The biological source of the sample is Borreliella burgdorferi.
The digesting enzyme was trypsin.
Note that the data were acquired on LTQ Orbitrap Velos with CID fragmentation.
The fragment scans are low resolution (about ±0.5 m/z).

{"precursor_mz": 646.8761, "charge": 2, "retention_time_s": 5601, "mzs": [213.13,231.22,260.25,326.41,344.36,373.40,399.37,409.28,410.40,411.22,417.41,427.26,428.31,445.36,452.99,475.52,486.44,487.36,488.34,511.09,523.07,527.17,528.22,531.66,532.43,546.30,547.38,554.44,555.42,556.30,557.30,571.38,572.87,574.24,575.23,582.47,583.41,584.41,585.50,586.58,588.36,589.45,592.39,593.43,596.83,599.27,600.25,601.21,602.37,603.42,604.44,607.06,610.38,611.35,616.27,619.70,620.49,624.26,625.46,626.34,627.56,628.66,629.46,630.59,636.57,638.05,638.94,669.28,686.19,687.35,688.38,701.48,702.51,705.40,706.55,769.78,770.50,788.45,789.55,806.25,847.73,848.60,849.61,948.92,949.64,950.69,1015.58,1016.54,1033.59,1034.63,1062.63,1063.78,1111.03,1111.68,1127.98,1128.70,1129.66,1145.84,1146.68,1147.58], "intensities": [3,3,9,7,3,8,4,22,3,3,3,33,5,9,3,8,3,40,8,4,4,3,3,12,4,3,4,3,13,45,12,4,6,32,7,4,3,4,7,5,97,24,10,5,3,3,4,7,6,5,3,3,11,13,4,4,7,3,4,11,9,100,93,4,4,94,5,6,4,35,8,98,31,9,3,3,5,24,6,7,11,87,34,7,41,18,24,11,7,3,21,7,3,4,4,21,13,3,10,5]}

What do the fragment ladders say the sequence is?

Precursor neutral mass is 1291.738 Da (m/z 646.8761, charge state 2+).

From a start of water plus a proton (19.018), the y ions read from the C-terminal end:
y2 260.25: +241.23 = tentatively K/Q + L/I, order unknown
y3 373.40: +113.15 = L/I
y4 487.36: +113.96 = N
y5 588.36: +101.00 = T
y6 701.48: +113.12 = L/I
y7 848.60: +147.12 = F
y8 949.64: +101.04 = T
y9 1062.63: +112.99 = L/I
Difference between MH+ and the last y ion: 230.11 = tentatively D + D, or E + T, or M + V, order unknown

b ladder from the N-terminus, baseline proton = 1.007:
b2 231.22: +230.21 = tentatively D + D, or E + T, or M + V, order unknown
b4 445.36: +214.14 = tentatively D + V, or L/I + T, order unknown
b5 592.39: +147.03 = F
b6 705.40: +113.01 = L/I
b ion 1033.59: +328.19 = a gap that this step does not resolve
b ion 1146.68: +113.09 = L/I
Gap from the last b ion to MH+ - H2O: 128.05 = K/Q

Combined: <gap 230.21>LTFLTNLL(K/Q). These steps give only the mass of each gap. Read L as L or I.

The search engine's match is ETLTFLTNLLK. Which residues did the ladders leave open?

- ET: calculated 230.090, observed 230.21
The peptide's calculated mass is 1291.739 Da.

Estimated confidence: almost certain, 99%
Fragment annotation: 213.13 is b2-H2O | 231.22 is b2 | 260.25 is y2 | 373.40 is y3 | 427.26 is b4-H2O | 428.31 is b4-H2O iso1 | 445.36 is b4 | 487.36 is y4 | 488.34 is y4 iso1 | 571.38 is y5-NH3 | 574.24 is b5-H2O | 575.23 is b5-H2O iso1 | 588.36 is y5 | 589.45 is y5 iso1 | 592.39 is b5 | 593.43 is b5 iso1 | 638.05 is prec-H2O(2+) | 687.35 is b6-H2O | 688.38 is b6-H2O iso1 | 701.48 is y6 | 702.51 is y6 iso1 | 705.40 is b6 | 706.55 is b6 iso1 | 788.45 is b7-H2O | 789.55 is b7-H2O iso1 | 848.60 is y7 | 849.61 is y7 iso1 | 949.64 is y8 | 950.69 is y8 iso1 | 1015.58 is b9-H2O | 1033.59 is b9 | 1034.63 is b9 iso1 | 1062.63 is y9 | 1063.78 is y9 iso1 | 1128.70 is b10-H2O | 1146.68 is b10 | 1147.58 is b10 iso1